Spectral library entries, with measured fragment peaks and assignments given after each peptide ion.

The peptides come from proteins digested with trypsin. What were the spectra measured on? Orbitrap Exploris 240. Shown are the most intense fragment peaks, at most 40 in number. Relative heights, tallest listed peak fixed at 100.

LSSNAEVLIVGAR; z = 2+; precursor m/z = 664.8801
155.082 = 12%
157.134 = 12%
173.092 = 40%
173.128 = 37% = a2
175.119 = 35% = y1
183.113 = 12% = b2-H2O
185.129 = 15%
200.140 = 16%
201.123 = 38% = b2
203.085 = 53%
219.080 = 13%
227.103 = 11%
227.812 = 31%
227.828 = 25%
270.146 = 13% = b3-H2O
273.120 = 10% = internal-SNA
274.187 = 13%
286.176 = 29%
303.178 = 26% = y3
341.183 = 13%
357.214 = 20%
402.247 = 27% = y4
515.329 = 36% = y5
628.414 = 92% = y6
632.862 = 11%
727.482 = 93% = y7
744.437 = 36%
856.527 = 100% = y8
859.464 = 70%
917.470 = 37%
927.560 = 56% = y9
972.545 = 43%
973.566 = 11%
1016.539 = 13%
1041.612 = 28% = y10
1043.586 = 20%
1066.500 = 11%
1110.529 = 24%
1128.641 = 51% = y11
1215.677 = 26% = y12
Reliability: near certain

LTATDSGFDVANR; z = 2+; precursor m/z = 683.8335
152.107 = 8%
171.113 = 10% = internal-VA
173.092 = 15% = internal-TA
175.119 = 18% = y1
181.097 = 8%
187.144 = 27% = a2
197.128 = 41% = b2-H2O
203.083 = 27%
215.139 = 36% = b2
221.084 = 24%
225.043 = 20%
227.819 = 31%
239.095 = 18%
243.134 = 7%
268.166 = 26% = b3-H2O
272.171 = 9%
285.009 = 9%
289.161 = 8% = y2
299.062 = 21%
341.018 = 19%
355.070 = 48%
359.028 = 100%
360.200 = 15% = y3
418.995 = 13%
429.088 = 62%
459.267 = 34% = y4
574.296 = 23% = y5
618.283 = 8% = y12-H2O^2+
712.323 = 9%
721.362 = 19% = y6
763.423 = 8%
778.383 = 42% = y7
818.366 = 36%
865.415 = 74% = y8
980.442 = 60% = y9
1030.580 = 9%
1081.491 = 51% = y10
1135.526 = 10%
1152.528 = 72% = y11
1253.586 = 12% = y12
Reliability: near certain